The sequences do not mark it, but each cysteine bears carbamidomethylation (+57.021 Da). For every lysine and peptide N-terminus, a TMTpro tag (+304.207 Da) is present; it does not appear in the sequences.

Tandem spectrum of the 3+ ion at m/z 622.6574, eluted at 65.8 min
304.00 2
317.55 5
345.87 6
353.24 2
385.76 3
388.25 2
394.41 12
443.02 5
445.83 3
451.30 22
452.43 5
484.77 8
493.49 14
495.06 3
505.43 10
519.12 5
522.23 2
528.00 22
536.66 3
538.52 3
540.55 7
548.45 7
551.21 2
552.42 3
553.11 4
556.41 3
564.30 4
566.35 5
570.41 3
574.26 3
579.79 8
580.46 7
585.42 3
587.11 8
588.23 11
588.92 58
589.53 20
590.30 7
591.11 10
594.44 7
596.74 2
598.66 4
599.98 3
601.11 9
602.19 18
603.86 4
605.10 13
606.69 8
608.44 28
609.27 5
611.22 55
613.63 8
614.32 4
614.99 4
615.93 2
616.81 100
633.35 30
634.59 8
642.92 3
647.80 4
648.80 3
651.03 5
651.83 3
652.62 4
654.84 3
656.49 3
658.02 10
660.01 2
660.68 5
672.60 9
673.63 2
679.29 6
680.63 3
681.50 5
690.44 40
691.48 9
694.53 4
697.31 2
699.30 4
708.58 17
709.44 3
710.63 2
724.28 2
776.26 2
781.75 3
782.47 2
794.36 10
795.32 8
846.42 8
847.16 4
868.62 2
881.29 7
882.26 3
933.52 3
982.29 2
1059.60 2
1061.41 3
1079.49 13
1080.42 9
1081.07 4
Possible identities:
#1 TVQGPPTSDDIFER, probability 0.99
Molecular formula: C75[13C]7H129N19[15N]2O28
Precursor mass error: +0.7 ppm
Share of listed intensity explained: 47%
Bonds covered: 9 of 13
Protein match: Ornithine aminotransferase, mitochondrial (OAT, P04181)
Protein positions: 33-46
Taxon: Homo sapiens
Assignments: 451.30 y3; 564.30 y4; 679.29 y5; 794.36 y6; 1079.49 y9; 588.92 y10^2; 505.43 b2; 633.35 b3; 690.44 b4; 394.41 b5^2; 493.49 b7^2; 708.58 b11^2; 608.44 y11-H2O^2; 528.00 b8-H2O^2; 616.81 precursor-H2O^3; 452.43 y3 13C; 691.48 b4 13C; 1080.42 y9 13C

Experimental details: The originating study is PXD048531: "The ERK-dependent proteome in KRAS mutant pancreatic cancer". Origin (species): Homo sapiens. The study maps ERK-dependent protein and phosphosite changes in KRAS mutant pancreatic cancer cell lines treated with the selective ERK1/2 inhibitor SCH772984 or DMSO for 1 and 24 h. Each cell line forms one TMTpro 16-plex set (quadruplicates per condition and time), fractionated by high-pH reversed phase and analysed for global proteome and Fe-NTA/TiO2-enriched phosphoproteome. The sample: material: cultured cells; health: pancreatic ductal adenocarcinoma (KRAS mutant); extract: total peptides (global proteome); multiplexed conditions: SCH772984 1 uM vs vehicle (DMSO), 1 h and 24 h; fraction: 8. enzyme=trypsin. Note that the data were acquired on Orbitrap Fusion Lumos with CID fragmentation. MS2 resolution: low (0.5 m/z tolerance).